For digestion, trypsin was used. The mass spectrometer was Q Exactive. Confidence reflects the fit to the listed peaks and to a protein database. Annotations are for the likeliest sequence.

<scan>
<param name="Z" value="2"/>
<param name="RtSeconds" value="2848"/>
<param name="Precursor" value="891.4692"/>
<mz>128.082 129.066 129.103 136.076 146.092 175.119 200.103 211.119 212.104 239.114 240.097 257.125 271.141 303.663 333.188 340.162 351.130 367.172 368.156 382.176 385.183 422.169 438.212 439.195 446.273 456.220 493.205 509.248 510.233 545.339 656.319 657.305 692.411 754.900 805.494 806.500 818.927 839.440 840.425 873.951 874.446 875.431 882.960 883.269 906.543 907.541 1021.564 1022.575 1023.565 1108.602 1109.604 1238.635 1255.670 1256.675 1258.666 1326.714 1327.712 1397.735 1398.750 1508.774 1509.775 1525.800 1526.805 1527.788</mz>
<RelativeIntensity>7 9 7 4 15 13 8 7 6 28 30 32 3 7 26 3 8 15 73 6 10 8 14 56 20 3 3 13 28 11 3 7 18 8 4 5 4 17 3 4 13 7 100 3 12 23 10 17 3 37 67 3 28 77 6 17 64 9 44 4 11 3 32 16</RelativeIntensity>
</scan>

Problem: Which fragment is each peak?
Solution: y1 +R 175.119, y3 +GT 333.188, y4 +I 446.273, y5 +V 545.339, y6 +F 692.411, y7 +I 805.494, y8 +T 906.543, y9 +D 1021.564, y10 +S 1108.602, y11 +F 1255.670, y12 +A 1326.714, y13 +A 1397.735, y14 +Q 1525.800, b2 +QQ 257.125, b3 +Q 385.183, b4 +A 456.220, y11-NH3 1238.635, y14-NH3 1508.774, y15-NH3 2+ 818.927, b2-H2O 239.114, b2-NH3 240.097, b3-H2O 367.172, b3-NH3 368.156, b4-H2O 438.212, b4-NH3 439.195, b5-H2O 509.248, b5-NH3 510.233, b6-H2O 656.319, b6-NH3 657.305, internal-QA 200.103, internal-QAA 271.141

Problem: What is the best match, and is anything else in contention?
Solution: QQQAAFSDTIFVIGTR
ID confidence: 0.99
Alternatives: nothing close